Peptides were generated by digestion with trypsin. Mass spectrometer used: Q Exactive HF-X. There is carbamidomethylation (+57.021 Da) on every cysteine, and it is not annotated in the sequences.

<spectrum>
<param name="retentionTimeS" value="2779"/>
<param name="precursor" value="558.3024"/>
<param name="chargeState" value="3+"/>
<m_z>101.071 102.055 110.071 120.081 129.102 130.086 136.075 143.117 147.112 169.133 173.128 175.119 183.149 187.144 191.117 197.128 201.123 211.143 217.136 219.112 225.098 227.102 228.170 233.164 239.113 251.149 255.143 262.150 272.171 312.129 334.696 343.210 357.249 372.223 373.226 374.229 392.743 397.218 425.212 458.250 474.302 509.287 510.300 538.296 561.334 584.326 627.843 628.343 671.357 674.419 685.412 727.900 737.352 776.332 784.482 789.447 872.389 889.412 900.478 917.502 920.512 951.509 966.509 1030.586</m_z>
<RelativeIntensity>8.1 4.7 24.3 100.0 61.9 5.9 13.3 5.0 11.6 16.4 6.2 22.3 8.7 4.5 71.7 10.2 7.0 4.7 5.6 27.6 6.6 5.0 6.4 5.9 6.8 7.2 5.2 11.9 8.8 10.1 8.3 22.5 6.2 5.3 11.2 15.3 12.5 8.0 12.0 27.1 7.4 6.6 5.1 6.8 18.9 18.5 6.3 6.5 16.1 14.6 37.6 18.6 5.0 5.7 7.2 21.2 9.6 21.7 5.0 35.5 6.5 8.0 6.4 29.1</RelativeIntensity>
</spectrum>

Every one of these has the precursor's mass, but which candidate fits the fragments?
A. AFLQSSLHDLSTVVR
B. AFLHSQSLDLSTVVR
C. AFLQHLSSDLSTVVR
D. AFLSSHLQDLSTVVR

Choice D (AFLSSHLQDLSTVVR).

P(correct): 99%
Peak labels: {"101.071": "imm Q", "110.071": "imm H", "120.081": "imm F", "173.128": "internal-LS-CO", "175.119": "y1", "191.117": "a2", "201.123": "internal-LS", "219.112": "b2", "225.098": "internal-SH", "251.149": "internal-HL", "312.129": "internal-SSH", "425.212": "internal-LSSH", "474.302": "y4", "561.334": "y5", "584.326": "y10(2+)", "627.843": "y11(2+)", "628.343": "y11(2+) 13C", "671.357": "y12(2+)", "674.419": "y6", "727.900": "y13(2+)", "789.447": "y7", "900.478": "y8-NH3", "917.502": "y8", "1030.586": "y9"}